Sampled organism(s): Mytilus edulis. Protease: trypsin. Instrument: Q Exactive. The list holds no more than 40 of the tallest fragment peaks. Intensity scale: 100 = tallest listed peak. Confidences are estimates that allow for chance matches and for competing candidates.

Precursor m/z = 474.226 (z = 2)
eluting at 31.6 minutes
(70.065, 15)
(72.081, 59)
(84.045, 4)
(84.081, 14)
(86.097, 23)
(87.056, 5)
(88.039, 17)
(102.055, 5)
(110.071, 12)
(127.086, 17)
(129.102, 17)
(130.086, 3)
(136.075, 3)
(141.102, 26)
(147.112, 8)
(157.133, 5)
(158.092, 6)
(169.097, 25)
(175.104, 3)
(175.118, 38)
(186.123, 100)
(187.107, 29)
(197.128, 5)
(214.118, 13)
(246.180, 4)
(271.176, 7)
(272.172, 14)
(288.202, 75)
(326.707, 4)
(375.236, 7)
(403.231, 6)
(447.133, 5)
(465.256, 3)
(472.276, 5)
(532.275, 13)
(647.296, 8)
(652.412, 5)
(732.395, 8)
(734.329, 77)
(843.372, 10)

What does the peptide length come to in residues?
It contains 8 residues.

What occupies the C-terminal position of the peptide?
The residue is arginine (R).

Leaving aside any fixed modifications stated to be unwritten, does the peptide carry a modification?
No, there is none to report.

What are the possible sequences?
NVSDEDLR (very high, 99%)

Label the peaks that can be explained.
| m/z | ion |
|---|---|
| 175.118 | y1+ |
| 288.202 | y2+ |
| 403.231 | y3+ |
| 532.275 | y4+ |
| 647.296 | y5+ |
| 734.329 | y6+ |
| 214.118 | b2+ |
| 158.092 | y1-NH3+ |
| 271.176 | y2-NH3+ |
| 87.056 | a1+ |
| 186.123 | a2+ |
| 169.097 | internal VS-H2O |
| 187.107 | internal VS |
| 447.133 | internal SDED |
| 72.081 | immonium V |
| 84.045 | immonium E-H2O |
| 86.097 | immonium L/I |
| 88.039 | immonium D |
| 102.055 | immonium E |